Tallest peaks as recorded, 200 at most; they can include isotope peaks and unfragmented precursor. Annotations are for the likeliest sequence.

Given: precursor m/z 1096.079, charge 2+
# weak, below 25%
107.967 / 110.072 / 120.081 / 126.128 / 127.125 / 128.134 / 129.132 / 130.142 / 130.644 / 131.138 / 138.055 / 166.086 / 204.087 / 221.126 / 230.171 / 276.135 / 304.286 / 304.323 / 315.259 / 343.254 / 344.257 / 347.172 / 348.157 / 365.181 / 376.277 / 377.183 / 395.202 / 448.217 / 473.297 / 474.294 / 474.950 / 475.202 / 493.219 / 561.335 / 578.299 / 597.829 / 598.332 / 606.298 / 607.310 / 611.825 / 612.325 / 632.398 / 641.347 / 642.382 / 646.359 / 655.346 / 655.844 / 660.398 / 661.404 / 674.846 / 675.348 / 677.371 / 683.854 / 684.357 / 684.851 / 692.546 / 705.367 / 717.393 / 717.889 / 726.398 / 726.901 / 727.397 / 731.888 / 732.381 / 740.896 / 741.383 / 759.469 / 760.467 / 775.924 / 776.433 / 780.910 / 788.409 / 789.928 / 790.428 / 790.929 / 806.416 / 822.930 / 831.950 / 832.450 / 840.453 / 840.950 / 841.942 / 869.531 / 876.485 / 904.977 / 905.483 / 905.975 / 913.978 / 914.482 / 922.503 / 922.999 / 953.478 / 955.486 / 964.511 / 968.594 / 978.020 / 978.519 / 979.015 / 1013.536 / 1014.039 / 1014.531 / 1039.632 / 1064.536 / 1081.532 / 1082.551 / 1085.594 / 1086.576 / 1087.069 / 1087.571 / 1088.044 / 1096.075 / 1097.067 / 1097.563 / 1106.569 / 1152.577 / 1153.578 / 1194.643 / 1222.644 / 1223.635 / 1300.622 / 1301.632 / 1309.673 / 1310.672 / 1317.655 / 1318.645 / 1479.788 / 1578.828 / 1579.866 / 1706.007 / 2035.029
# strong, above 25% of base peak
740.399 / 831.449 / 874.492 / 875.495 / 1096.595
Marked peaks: y1 +F (166.086) | y3 +QA (365.181) | y10 (1106.569) | y12 +PN (1317.655) | b1 +[TMT6plex]-I (343.254) | b2 +M (474.294) | b3 +S (561.335) | b4 +V (660.398) | b5 +V (759.469) | b6 +D (874.492) | b8 +PN (1085.594) | b9 +H (1222.644) | b9++ (611.825) | b10 +S (1309.673) | b10++ (655.346) | b11++ +G (683.854) | b12 +L (1479.788) | b12++ (740.399) | b13 +V (1578.828) | b13++ (789.928) | b14++ +T (840.453) | b15++ +F (913.978) | b16++ +Q (978.020) | b17++ +A (1013.536) | y3-H2O (347.172) | y3-NH3 (348.157) | y12-NH3 (1300.622) | b4-H2O (642.382) | b11-H2O++ (674.846) | b11-NH3++ (675.348) | b12-NH3++ (731.888) | b13-H2O++ (780.910) | b14-H2O++ (831.449) | b15-H2O++ (904.977) | a1 (315.259) | a4 (632.398) | a9 (1194.643) | parent++ (1096.075) | internal-FQ (276.135) | internal-TFQ (377.183) | internal-HSGL (395.202) | internal-TFQA (448.217) | internal-PNHSG (493.219) | internal-PNHSGL (606.298) | Imm-H (110.072) | Imm-F (120.081) | cleaved tag (230.171) | reporter ion (126.128) | reporter ion (127.125) | reporter ion (128.134) | reporter ion (129.132) | reporter ion (130.142) | reporter ion (131.138) | b1 isotope (344.257) | b9++ isotope (612.325) | b10++ isotope (655.844) | b4 isotope (661.404) | b11++ isotope (684.357) | b12++ isotope (740.896) | b5 isotope (760.467) | b13++ isotope (790.428) | b13++ 2nd isotope (790.929) | b14-H2O++ isotope (831.950) | b14-H2O++ 2nd isotope (832.450) | b14++ isotope (840.950) | b6 isotope (875.495) | b15-H2O++ isotope (905.483) | b15++ isotope (914.482) | b16++ isotope (978.519) | b16++ 2nd isotope (979.015) | b17++ isotope (1014.039) | y12-NH3 isotope (1301.632) | b10 isotope (1310.672)
Proposed sequence: [TMT6plex]-IMSVVDPNHSGLVTFQAF
P(correct): 0.99
Mods: a TMT 6/10/11-plex tag on the N-terminus; Molecular formula: C97[13C]4H156N23[15N]O28S; Theoretical neutral mass: 2190.1346 Da; Share of listed intensity explained: 72%; Bonds covered: 16 of 17; Observed mass: 2190.143 Da; Order not shown by the fragments: P7-N8

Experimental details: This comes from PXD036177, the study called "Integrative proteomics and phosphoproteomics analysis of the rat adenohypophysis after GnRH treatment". The sample comes from Rattus norvegicus. Proteins were cut into peptides with trypsin. How were the spectra acquired? On Q Exactive HF, using HCD.